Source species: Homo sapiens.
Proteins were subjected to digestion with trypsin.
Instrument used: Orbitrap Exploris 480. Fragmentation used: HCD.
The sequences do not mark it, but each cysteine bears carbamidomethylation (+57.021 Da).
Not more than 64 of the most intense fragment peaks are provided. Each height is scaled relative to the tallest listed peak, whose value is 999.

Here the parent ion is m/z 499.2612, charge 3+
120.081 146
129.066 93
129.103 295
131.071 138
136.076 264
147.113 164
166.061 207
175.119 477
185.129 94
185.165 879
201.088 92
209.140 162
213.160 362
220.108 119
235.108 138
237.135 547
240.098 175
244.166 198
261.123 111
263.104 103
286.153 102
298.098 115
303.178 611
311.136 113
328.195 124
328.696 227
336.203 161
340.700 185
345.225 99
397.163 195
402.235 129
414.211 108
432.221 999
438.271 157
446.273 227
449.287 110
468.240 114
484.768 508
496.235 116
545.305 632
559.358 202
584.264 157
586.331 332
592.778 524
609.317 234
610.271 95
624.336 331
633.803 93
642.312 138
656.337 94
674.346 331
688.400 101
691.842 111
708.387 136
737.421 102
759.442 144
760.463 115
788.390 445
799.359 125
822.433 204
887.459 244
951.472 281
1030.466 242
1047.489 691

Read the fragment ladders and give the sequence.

The precursor m/z of 499.2612 at charge 3+ translates to a neutral mass of 1494.762 Da.

We read the y series from the C-terminus, starting from water plus a proton (19.018):
y1 175.119: +156.101 = R
y2 303.178: +128.059 = Q
y3 432.221: +129.043 = E
y4 545.305: +113.084 = L/I
y5 674.346: +129.041 = E
y6 788.390: +114.044 = N
y7 887.459: +99.069 = V
y8 1047.489: +160.030 = C(+57.02)
From the last y ion to the intact peptide (MH+): 448.28 = a stretch of undetermined residues

Starting from a proton (1.007), the b series reads from the N-terminus:
b2 213.160: +212.153 = a mass that would fit L/I + V
b4 449.287: +236.127 = a mass that would fit H + V
b5 609.317: +160.030 = C(+57.02)
b6 708.387: +99.070 = V
b7 822.433: +114.046 = N
b8 951.472: +129.039 = E

From these steps alone: {212.153}{236.127}CVNELEQR. Leu and Ile weigh the same, so both are written L.

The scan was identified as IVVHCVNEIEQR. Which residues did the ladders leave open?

212.153 = IV (calculated 212.152)
236.127 = VH (calculated 236.127)
The peptide's calculated mass is 1494.761 Da.

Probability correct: 0.99
Explained peaks: 175.119 -> y1 | 303.178 -> y2 | 432.221 -> y3 | 545.305 -> y4 | 674.346 -> y5 | 788.390 -> y6 | 887.459 -> y7 | 1047.489 -> y8 | 592.778 -> y9^2 | 642.312 -> y10^2 | 691.842 -> y11^2 | 213.160 -> b2 | 449.287 -> b4 | 609.317 -> b5 | 708.387 -> b6 | 822.433 -> b7 | 951.472 -> b8 | 286.153 -> y2-NH3 | 414.211 -> y3-H2O | 656.337 -> y5-H2O | 1030.466 -> y8-NH3 | 584.264 -> y9-NH3^2 | 633.803 -> y10-NH3^2 | 185.165 -> a2 | 209.140 -> VH-CO internal | 237.135 -> VH internal | 298.098 -> HC internal | 336.203 -> VVH internal | 397.163 -> VHC internal | 496.235 -> VVHC internal